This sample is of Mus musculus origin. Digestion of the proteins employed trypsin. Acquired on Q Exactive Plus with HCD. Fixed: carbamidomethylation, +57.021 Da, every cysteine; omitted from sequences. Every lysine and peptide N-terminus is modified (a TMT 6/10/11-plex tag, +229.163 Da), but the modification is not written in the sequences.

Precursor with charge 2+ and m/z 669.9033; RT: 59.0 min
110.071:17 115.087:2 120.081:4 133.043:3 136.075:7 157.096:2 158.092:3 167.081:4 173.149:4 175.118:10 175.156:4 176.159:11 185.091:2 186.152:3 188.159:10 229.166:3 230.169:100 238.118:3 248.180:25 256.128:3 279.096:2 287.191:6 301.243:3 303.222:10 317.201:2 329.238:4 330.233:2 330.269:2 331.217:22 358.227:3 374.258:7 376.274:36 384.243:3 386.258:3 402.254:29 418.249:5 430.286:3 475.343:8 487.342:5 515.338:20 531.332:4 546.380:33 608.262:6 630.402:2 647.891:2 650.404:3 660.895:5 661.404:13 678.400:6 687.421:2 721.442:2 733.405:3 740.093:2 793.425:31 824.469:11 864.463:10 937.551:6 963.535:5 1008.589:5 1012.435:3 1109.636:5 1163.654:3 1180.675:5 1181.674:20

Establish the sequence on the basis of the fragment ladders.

The precursor, m/z 669.9033 with charge state 2+, has neutral mass 1337.792 Da.

y fragments, read from the C-terminus, starting with one water and one proton (19.018):
y1 376.274: +357.256 = K(+229.16)
y2 475.343: +99.069 = V
y3 546.380: +71.037 = A
y4 661.404: +115.024 = D
y5 824.469: +163.065 = Y
y6 937.551: +113.082 = L/I
y7 1008.589: +71.038 = A
End of the y ladder to MH+: 330.21 = T with the terminal +229.16

b ladder as read from the N-terminus, with a proton (1.007) as the base:
b1 331.217: +330.210 = T with the terminal +229.16
b2 402.254: +71.037 = A
b3 515.338: +113.084 = L/I
b4 678.400: +163.062 = Y
b5 793.425: +115.025 = D
b6 864.463: +71.038 = A
b7 963.535: +99.072 = V
MH+ less water exceeds the last b ion by 357.25, corresponding to K(+229.16)

The peptide assignment is TALYDAVK, for which the calculated mass is 1337.796 Da. Note that the steps do not separate L from I.

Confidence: almost certain, 99%
Fragment ions:
immonium Y: 136.08
whole tag: 230.17
int(YD): 279.10
a1: 303.22
b1: 331.22
a2: 374.26
y1: 376.27
b2-H2O: 384.24
b2: 402.25
y2: 475.34
a3: 487.34
b3: 515.34
y3: 546.38
a4: 650.40
prec-H2O^2+: 660.90
y4: 661.40
b4: 678.40
b5: 793.43
y5: 824.47
b6: 864.46
y6: 937.55
b7: 963.54
y7: 1008.59